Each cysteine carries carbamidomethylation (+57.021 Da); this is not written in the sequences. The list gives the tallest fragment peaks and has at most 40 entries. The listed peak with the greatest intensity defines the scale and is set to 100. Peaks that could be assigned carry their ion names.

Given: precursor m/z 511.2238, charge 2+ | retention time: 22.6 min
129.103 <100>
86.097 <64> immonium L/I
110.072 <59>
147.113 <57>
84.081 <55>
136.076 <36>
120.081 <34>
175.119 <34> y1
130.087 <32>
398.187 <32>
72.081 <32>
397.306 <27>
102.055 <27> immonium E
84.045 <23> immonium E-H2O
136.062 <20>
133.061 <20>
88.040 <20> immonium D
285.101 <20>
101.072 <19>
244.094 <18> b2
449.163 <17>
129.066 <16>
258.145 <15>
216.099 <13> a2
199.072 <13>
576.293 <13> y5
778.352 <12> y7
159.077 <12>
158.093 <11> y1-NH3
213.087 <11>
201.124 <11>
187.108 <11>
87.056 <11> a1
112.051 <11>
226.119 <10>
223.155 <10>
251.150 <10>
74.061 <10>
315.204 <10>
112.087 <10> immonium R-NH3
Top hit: NESDALCGR (confidence 90%)
PTMs: only the fixed ones
Calculated mass: 1020.4295 Da
Mass error: +3.5 ppm
Matched intensity: 26%
Measured neutral mass: 1020.433 Da
Order not fixed by the main ion series: N1-E2, S3-D4, A5-G8

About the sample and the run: The study's record names Caenorhabditis elegans and Homo sapiens. The proteins had been digested by trypsin. Instrument: Q Exactive HF, HCD.